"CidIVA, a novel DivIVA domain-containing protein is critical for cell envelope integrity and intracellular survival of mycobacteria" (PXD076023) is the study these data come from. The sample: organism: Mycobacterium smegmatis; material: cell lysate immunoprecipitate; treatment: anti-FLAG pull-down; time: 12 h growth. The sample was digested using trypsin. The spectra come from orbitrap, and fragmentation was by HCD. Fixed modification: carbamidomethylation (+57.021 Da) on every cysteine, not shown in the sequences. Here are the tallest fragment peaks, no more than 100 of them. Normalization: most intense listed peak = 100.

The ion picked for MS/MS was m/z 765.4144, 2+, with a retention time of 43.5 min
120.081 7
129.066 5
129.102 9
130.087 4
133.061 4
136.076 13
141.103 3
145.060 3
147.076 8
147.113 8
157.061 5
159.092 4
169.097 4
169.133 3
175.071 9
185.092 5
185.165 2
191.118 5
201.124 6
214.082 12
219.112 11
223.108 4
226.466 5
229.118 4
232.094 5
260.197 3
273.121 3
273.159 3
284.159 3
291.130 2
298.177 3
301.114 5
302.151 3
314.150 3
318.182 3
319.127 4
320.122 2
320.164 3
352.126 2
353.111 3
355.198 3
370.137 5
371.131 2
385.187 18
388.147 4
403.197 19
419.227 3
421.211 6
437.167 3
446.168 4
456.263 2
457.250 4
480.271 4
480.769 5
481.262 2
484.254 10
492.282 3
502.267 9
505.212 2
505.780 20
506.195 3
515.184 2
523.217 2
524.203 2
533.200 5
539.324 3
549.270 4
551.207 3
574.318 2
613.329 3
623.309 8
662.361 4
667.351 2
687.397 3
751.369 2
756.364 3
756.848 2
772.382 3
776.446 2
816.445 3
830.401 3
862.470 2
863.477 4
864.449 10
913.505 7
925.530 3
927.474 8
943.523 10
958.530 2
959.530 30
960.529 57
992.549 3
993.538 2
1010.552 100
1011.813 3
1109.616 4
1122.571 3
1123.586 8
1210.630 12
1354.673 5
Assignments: 147.113 is y1, 260.197 is y2, 574.318 is y5, 687.397 is y6, 816.445 is y7, 913.505 is y8, 457.250 is y8^2, 1010.552 is y9, 505.780 is y9^2, 1109.616 is y10, 219.112 is b2, 320.164 is b3, 421.211 is b4, 129.102 is y1-H2O, 130.087 is y1-NH3, 992.549 is y9-H2O, 993.538 is y9-NH3, 302.151 is b3-H2O, 403.197 is b4-H2O, 502.267 is b5-H2O, 191.118 is a2, 298.177 is TVP internal, 120.081 is imm. F
Rank 1: AFTTVPPELADQLK
Reliability: very strong, 99%
Modifications: none
Precursor mass error: +0.4 ppm
Share of listed intensity explained: 36%
Bonds covered: 10 of 13
Order taken from the database: A1-F2, A10-Q12